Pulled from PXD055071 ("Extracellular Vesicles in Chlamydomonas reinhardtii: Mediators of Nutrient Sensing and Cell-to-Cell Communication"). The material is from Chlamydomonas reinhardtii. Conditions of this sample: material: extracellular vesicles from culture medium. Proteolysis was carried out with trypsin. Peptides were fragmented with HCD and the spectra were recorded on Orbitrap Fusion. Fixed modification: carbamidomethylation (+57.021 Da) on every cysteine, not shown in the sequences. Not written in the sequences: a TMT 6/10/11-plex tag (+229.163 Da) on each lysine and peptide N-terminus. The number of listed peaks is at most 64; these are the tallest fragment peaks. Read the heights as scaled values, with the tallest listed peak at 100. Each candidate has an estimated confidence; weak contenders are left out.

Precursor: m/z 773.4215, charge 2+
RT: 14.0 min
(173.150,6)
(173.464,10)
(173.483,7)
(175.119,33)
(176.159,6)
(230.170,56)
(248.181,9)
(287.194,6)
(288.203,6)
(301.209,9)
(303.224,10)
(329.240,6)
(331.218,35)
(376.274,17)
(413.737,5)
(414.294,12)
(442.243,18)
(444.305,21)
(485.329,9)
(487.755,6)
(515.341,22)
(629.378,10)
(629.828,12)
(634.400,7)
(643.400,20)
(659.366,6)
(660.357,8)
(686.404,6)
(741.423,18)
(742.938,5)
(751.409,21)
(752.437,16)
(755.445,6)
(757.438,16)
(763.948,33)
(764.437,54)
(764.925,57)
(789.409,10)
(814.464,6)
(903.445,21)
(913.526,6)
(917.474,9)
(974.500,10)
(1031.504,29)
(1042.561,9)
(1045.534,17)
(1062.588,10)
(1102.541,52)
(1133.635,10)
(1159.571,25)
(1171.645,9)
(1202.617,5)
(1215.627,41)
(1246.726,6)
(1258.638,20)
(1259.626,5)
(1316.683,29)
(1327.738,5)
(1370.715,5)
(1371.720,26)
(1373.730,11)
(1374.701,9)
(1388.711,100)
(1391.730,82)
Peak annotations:
175.12  y(1)
230.17  whole tag
288.20  y(2)
303.22  a(1)
331.22  b(1)
444.31  b(2)
515.34  b(3)
629.38  y(6)
643.40  b(4)
757.44  b(5)
789.41  y(7)
903.45  y(8)
917.47  b(6)
974.50  b(7)
1031.50  y(9)
1045.53  b(8)
1102.54  y(10)
1159.57  b(9)
1215.63  y(11)
1258.64  b(10)
1371.72  b(11)
Best hit: TLAQNCGANVIR (0.99)
PTMs: only the fixed ones | Explained intensity: 42% | Bonds covered: 11 of 11 | Precursor neutral mass: 1544.828 Da | Order not fixed by the main ion series: none